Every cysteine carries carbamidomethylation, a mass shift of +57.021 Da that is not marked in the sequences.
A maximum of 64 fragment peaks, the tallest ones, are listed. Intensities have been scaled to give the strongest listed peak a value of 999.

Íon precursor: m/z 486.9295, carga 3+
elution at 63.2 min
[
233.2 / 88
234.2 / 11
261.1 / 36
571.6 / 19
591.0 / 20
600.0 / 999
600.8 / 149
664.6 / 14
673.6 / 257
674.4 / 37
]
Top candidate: LFGSNRFETLFK (prob. 85%)
Modifications: none
Calculated mass: 1457.7667 Da
Precursor error: -0.0 ppm
Share of listed intensity explained: 86%
Observed mass: 1457.767 Da
Peptide ends: one end was not made by the enzyme
Residues the ladder does not order: G3-K12
Assignments: [(600.0, "y10(2+)"), (673.6, "y11(2+)"), (261.1, "b2"), (591.0, "y10-H2O(2+)"), (233.2, "a2")]

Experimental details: The digestion used trypsin. Spectra were acquired by CID fragmentation; the instrument was LTQ Orbitrap Elite. Fragment m/z values are accurate only to about 0.5.